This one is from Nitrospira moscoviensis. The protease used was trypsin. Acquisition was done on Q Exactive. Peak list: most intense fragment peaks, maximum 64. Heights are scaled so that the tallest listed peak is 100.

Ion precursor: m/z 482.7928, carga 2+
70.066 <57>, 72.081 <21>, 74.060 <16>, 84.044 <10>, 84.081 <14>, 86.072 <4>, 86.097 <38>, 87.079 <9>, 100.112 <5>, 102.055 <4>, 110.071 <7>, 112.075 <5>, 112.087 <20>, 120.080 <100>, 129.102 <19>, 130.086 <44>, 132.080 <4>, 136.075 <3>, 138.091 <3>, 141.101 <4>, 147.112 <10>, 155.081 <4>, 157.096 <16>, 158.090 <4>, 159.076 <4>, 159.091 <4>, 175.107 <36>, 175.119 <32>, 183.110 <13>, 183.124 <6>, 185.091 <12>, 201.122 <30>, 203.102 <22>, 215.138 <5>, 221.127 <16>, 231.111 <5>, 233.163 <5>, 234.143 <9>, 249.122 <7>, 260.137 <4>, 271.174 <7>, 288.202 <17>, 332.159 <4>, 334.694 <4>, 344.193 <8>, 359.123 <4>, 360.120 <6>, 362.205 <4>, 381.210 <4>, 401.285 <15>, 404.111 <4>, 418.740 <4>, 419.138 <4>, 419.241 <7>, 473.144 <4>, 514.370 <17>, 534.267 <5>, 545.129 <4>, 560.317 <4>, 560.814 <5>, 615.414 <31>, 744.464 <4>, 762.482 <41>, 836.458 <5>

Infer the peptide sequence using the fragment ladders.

The uncharged mass of the precursor at m/z 482.7928 (2+) is 963.571 Da.

y series, C-terminal end first, starting from the mass of water plus a proton (19.018):
y1 175.119: +156.101 = R
y2 288.202: +113.083 = L/I
y3 401.285: +113.083 = L/I
y4 514.370: +113.085 = L/I
y5 615.414: +101.044 = T
y6 762.482: +147.068 = F
From the last y ion up to MH+: 202.10 = a gap that may be A + M, or T + T (this step gives no order)

So far the sequence reads <202.10>FTLLLR, with masses in place of the unread parts. L stands for leucine or isoleucine, which have the same mass.

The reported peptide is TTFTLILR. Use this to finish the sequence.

202.10 = TT (calculated 202.095)
The peptide's calculated mass is 963.575 Da.

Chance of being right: 99%
Annotation:
y1	175.119
y2	288.202
y3	401.285
y4	514.370
y5	615.414
y6	762.482
b2	203.102
y1-NH3	158.090
y2-NH3	271.174
b2-H2O	185.091
b3-H2O	332.159
a1	74.060
a2	175.107
internal TL	215.138
internal TF-CO	221.127
internal TF-H2O	231.111
internal TF	249.122
internal FTL-H2O	344.193
internal FTL	362.205
L/I immonium	86.097
R-NH3 immonium	112.087
F immonium	120.080